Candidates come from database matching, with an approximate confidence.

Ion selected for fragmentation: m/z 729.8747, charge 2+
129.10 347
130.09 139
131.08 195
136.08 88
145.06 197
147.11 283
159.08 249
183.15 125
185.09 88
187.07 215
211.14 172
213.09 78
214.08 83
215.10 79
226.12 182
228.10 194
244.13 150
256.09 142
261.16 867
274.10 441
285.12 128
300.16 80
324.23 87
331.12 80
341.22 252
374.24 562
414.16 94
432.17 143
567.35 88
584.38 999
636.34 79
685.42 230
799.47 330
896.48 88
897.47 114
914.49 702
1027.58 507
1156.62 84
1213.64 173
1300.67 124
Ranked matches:
1. ASSGELDNTPIINK | 0.99
Formula: C61H103N17O24 | Calculated monoisotopic mass: 1457.7362 Da | Error: -0.9 ppm | Matched intensity: 93% | Bond coverage: 11 of 13 | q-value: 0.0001 | Protein match: oligopeptidase A (AXG93_4079s1310, A0A176VT97)
Annotated peaks:
- y1+ +K, 147.11
- y2+ +N, 261.16
- y3+ +I, 374.24
- y5+ +PI, 584.38
- y6+ +T, 685.42
- y7+ +N, 799.47
- y8+ +D, 914.49
- y9+ +L, 1027.58
- y10+ +E, 1156.62
- y11+ +G, 1213.64
- y12+ +S, 1300.67
- b2+ +AS, 159.08
- b5+ +SGE, 432.17
- y1-H2O+, 129.10
- y1-NH3+, 130.09
- y2-NH3+, 244.13
- y5-NH3+, 567.35
- y8-H2O+, 896.48
- y8-NH3+, 897.47
- b3-H2O+, 228.10
- b4-H2O+, 285.12
- b5-H2O+, 414.16
- a2+, 131.08
- SG internal, 145.06
- PI-CO internal, 183.15
- GE internal, 187.07
- PI internal, 211.14
- SGE-H2O internal, 256.09
- SGE internal, 274.10
- GEL internal, 300.16
- PII internal, 324.23
- DNT internal, 331.12
- IIN internal, 341.22

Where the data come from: organism=Marchantia polymorpha. The peptides result from digestion with trypsin. Note that the data were acquired on Orbitrap Exploris 480 with HCD fragmentation.